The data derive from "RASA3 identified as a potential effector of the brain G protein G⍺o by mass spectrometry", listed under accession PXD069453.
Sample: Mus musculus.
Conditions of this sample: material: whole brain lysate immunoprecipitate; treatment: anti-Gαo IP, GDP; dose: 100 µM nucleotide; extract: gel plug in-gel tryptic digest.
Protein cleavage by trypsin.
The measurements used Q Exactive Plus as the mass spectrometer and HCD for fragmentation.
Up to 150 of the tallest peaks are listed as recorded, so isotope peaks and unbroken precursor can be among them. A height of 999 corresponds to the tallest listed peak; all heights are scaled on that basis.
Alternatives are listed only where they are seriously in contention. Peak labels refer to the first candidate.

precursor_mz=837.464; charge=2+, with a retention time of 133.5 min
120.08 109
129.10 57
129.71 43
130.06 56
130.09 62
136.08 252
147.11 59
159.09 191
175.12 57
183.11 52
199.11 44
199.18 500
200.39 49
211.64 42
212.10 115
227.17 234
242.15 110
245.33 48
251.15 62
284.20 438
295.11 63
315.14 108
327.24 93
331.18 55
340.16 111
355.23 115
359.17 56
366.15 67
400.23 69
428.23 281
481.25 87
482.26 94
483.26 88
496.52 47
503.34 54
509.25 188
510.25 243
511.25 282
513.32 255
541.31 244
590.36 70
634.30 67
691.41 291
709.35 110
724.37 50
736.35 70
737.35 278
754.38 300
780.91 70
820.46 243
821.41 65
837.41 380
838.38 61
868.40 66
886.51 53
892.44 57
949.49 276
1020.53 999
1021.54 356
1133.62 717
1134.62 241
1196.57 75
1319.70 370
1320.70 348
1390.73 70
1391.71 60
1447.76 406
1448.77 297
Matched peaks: y1-H2O 129.10, y1-NH3 130.09, y1 147.11, W immonium 159.09, a2 199.18, b2 227.17, internal LGA 242.15, b3 284.20, internal GAW 315.14, a4 327.24, b4 355.23, internal LGAW 428.23, y4 503.34, a5 513.32, b5 541.31, y5 590.36, y6 691.41, y13^2 724.37, y14^2 780.91, y7 820.46, y8 949.49, y9 1020.53, y9 13C 1021.54, y10 1133.62, y10 13C 1134.62, y11 1319.70, y11 13C 1320.70, y12 1390.73, y13 1447.76, y13 13C 1448.77
Top hit: ILGAWLAEETSSLRK, probability 0.99
Modified residues: none
Elemental formula: C75H124N20O23
Cleavages seen: 12 of 14
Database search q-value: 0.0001
Species: Mus musculus
Residues whose order the peaks leave open: S12-R14